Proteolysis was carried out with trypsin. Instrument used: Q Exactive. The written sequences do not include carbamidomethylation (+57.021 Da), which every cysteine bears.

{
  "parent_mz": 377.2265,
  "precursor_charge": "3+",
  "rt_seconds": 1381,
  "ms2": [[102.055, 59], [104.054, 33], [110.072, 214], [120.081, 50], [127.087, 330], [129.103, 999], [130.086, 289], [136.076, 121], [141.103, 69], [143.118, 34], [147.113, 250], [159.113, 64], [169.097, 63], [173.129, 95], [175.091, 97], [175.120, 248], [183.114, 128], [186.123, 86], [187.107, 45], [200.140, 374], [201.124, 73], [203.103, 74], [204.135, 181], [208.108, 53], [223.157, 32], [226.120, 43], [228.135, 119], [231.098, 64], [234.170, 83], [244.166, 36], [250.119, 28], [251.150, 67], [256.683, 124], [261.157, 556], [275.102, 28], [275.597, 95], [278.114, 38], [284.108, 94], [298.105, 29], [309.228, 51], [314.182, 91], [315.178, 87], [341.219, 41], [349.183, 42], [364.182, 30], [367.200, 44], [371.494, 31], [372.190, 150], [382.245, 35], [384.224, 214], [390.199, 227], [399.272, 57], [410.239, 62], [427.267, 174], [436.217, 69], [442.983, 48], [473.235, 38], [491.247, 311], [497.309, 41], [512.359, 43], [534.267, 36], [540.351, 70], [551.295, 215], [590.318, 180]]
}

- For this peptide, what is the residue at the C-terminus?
  K (lysine).

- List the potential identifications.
  AKNLIVTEGGK
Chance of being right: 99%

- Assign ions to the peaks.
  - 147.113: y1 +K
- 204.135: y2 +G
- 261.157: y3 +G
- 390.199: y4 +E
- 491.247: y5 +T
- 590.318: y6 +V
- 200.140: b2 +AK
- 314.182: b3 +N
- 427.267: b4 +L
- 540.351: b5 +I
- 129.103: y1-18
- 130.086: y1-17
- 186.123: y2-18
- 187.107: y2-17
- 372.190: y4-18
- 473.235: y5-18
- 183.114: b2-17
- 410.239: b4-17
- 399.272: a4
- 512.359: a5
- 341.219: int NLI
- 102.055: imm E

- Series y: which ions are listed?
  y1, y2, y3, y4, y5 and y6.

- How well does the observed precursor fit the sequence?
  Using the theoretical m/z of 377.2240, one obtains an error of +6.5 ppm.